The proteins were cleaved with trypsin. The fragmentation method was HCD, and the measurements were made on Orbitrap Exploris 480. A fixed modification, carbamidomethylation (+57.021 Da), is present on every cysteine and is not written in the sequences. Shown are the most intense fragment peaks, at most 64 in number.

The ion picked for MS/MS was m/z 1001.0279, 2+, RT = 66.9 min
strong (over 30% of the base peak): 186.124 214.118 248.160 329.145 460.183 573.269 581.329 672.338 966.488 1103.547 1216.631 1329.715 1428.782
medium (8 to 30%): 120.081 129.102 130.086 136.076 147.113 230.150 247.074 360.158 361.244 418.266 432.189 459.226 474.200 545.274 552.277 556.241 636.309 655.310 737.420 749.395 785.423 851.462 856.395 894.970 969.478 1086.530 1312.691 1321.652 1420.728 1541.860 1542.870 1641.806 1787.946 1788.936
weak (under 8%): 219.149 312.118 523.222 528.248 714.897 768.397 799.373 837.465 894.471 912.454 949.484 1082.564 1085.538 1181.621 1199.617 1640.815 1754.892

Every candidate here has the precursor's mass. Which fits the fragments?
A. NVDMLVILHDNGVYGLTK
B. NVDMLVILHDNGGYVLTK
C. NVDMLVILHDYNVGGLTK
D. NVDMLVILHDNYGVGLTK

NVDMLVILHDNGVYGLTK, candidate A. The b and y ions that match come to 26 for A, 23 for B, 22 for C and 23 for D.

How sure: 99%
Annotation: 129.10 -> y1-H2O+, 130.09 -> y1-NH3+, 136.08 -> imm. Y, 147.11 -> y1+, 186.12 -> a2+, 214.12 -> b2+, 230.15 -> y2-H2O+, 247.07 -> DM internal, 248.16 -> y2+, 312.12 -> b3-NH3+, 329.15 -> b3+, 360.16 -> DML internal, 361.24 -> y3+, 418.27 -> y4+, 432.19 -> a4+, 459.23 -> VDML internal, 460.18 -> b4+, 545.27 -> a5+, 552.28 -> y10++, 556.24 -> b5-NH3+, 573.27 -> b5+, 581.33 -> y5+, 655.31 -> b6-NH3+, 672.34 -> b6+, 714.90 -> y13++, 737.42 -> y7+, 768.40 -> b7-NH3+, 785.42 -> b7+, 851.46 -> y8+, 894.47 -> y16++, 894.97 -> y16++ iso1, 966.49 -> y9+, 1085.54 -> y10-H2O+, 1086.53 -> y10-NH3+, 1103.55 -> y10+, 1216.63 -> y11+, 1312.69 -> y12-NH3+, 1321.65 -> b12+, 1329.72 -> y12+, 1420.73 -> b13+, 1428.78 -> y13+, 1541.86 -> y14+, 1542.87 -> y14+ iso1, 1640.82 -> b15+, 1641.81 -> b15+ iso1, 1787.95 -> y16+, 1788.94 -> y16+ iso1